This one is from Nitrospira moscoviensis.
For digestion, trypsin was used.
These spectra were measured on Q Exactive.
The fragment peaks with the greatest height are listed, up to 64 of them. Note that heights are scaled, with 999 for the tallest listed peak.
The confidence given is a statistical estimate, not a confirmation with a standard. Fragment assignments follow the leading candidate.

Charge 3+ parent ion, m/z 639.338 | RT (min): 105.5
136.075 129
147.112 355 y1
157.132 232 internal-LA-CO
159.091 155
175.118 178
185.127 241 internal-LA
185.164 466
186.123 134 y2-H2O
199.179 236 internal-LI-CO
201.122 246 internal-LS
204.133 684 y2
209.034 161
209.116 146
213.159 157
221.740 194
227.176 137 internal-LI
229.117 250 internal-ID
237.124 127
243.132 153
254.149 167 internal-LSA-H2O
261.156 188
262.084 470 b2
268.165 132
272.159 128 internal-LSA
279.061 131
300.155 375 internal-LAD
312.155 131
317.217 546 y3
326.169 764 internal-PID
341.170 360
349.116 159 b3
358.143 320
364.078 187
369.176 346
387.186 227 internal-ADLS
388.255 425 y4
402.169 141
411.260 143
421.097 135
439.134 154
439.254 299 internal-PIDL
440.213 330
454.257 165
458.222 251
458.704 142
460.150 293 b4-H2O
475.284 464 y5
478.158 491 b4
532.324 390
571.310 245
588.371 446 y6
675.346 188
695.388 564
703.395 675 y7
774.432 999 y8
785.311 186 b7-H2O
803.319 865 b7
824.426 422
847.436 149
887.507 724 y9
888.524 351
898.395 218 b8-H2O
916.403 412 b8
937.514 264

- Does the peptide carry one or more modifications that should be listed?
  Yes. On the peptide: carbamidomethylation on C2.

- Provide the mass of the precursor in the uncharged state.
  Result 1914.992 Da; calc: (m/z − 1.00728) × 3.

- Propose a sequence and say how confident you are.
  TC(cam)SEPIDLILADLSALGK (prob. 99%)

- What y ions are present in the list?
  y1, y2, y3, y4, y5, y6, y7, y8 and y9.

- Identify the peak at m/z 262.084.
  Assignment for m/z 262.084: b2, i.e. the first 2 residues (TC), charge 1+.